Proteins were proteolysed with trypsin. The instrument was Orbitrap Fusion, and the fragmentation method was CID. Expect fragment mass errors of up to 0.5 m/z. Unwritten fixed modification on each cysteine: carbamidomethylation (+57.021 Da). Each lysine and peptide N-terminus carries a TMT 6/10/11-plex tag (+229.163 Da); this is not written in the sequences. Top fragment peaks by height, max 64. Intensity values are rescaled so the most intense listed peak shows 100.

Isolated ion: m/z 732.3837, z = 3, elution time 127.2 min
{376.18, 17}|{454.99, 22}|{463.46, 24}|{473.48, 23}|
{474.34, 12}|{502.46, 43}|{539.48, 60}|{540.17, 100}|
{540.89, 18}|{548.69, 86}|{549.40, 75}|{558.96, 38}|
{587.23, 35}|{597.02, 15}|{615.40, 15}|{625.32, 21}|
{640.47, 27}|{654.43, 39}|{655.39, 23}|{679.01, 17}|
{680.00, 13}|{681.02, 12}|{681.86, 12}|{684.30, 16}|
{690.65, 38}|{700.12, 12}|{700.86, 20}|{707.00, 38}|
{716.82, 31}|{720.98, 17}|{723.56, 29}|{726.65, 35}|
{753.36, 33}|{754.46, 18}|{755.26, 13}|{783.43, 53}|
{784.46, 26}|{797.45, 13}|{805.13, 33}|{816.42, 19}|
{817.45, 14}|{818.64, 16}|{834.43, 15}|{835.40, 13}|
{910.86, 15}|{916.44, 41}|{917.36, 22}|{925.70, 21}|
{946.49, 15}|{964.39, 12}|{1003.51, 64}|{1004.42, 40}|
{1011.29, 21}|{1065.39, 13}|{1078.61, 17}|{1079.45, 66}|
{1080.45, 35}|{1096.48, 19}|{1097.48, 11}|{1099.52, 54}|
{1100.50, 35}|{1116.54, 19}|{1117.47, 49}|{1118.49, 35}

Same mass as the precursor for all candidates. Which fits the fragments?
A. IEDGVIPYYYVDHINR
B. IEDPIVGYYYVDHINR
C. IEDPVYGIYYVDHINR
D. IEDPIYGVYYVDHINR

Answer: C, IEDPVYGIYYVDHINR. Matched b and y ion counts: 11 for A, 13 for B, 17 for C and 13 for D.

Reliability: near certain
Assignments:
mz,ion
654.43,y5
753.36,y6 +V
916.44,y7 +Y
1079.45,y8 +Y
540.17,y8^2
597.02,y9^2 +I
625.32,y10^2 +G
707.00,y11^2 +Y
805.13,y13^2 +PV
587.23,b3 +IED
684.30,b4 +P
783.43,b5 +V
946.49,b6 +Y
1003.51,b7 +G
1116.54,b8 +I
558.96,b8^2
640.47,b9^2 +Y
1011.29,b15^2
726.65,prec-H2O^3
754.46,y6 M+1
784.46,b5 M+1
917.36,y7 M+1
1004.42,b7 M+1
1080.45,y8 M+1